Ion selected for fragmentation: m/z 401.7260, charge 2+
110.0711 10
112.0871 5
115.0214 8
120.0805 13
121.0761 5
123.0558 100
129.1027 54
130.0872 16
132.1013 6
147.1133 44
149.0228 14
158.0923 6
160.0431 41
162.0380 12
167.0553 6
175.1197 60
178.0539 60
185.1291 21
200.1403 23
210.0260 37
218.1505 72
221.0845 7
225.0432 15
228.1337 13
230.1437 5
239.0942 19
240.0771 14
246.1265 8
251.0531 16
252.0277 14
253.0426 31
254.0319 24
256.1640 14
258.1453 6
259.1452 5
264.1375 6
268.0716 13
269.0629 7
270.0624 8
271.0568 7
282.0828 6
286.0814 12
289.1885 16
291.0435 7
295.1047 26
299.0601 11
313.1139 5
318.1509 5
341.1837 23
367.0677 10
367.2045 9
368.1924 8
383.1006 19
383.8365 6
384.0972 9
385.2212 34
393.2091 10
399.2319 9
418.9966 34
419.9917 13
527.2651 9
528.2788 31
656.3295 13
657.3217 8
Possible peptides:
  KQQEAAK: 45%
  anything else: 55%
Neutral mass: 801.437 Da
Explained peaks: y1 (147.1133); y2 (218.1505); y3 (289.1885); b3 (385.2212); y1-H2O (129.1027); y1-NH3 (130.0872); y2-H2O (200.1403); y5-H2O (528.2788); y6-NH3 (657.3217); b3-NH3 (368.1924); precursor-NH3 2+ (393.2091)

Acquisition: Sample source (organism): Mus musculus. The study examines a lactate-responsive subtype of mitochondria-derived vesicles in mouse C2C12 muscle cells. Cells treated with lactate were lysed and lactylated proteins were enriched by immunoprecipitation with an anti-lactyl-lysine antibody and identified by LC-MS/MS. A single immunoprecipitation run is deposited. C2C12 cells treated with 50 mM lactate; lysates immunoprecipitated with anti-lactyl antibody; LC-MS/MS on Orbitrap Exploris 480. The sample: strain: C2C12; material: cells; treatment: lactate; dose: 50 mM; extract: anti-lactyl-lysine immunoprecipitation. Protease for the digest: trypsin. Acquisition details: instrument Orbitrap Exploris 480, fragmentation HCD.